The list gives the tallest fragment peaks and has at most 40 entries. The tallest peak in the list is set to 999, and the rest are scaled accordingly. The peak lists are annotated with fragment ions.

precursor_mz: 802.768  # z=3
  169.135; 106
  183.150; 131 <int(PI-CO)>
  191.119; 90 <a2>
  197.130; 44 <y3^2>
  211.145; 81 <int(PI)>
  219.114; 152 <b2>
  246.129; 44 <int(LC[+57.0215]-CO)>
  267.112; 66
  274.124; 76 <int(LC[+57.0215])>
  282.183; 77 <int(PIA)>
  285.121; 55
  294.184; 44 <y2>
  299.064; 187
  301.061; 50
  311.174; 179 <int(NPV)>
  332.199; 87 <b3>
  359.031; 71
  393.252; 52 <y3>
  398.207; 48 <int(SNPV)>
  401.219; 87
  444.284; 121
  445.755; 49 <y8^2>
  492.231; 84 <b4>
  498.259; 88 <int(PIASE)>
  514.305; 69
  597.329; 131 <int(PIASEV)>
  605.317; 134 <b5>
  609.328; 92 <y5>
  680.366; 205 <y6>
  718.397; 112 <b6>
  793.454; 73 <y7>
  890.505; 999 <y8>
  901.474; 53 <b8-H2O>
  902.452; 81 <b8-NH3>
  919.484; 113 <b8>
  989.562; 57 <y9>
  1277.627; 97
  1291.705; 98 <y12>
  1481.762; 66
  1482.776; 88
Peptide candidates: {"AFLC[+57.0215]IISNPVNSTVPIASEVFK": "high"}
Mods: carbamidomethylation on C4; Calculated monoisotopic mass: 2405.2665 Da; Bond coverage: 14 of 21; Source protein: Malate dehydrogenase, mitochondrial (8028863, B7PH44); Protein positions: 139-160; Organism: Ixodes scapularis; Residues whose order the peaks leave open: A1-F2, S7-N8, P9-V10, N11-T13, S18-E19, F21-K22

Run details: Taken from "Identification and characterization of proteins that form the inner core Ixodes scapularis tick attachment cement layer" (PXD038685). The study's record names Ixodes scapularis and Oryctolagus cuniculus. Laser-captured cement from skin cryosections extracted in urea buffer, reduced (TCEP), alkylated (iodoacetamide), trypsin-digested in solution; nanoflow reversed-phase C18 LC-MS/MS on Easy NanoLC II with Q Exactive, searched against tick and rabbit proteins. Recorded for this sample: extract: urea protein extract, trypsin digest. Enzymatic digestion was performed using trypsin. Recorded on Q Exactive HF.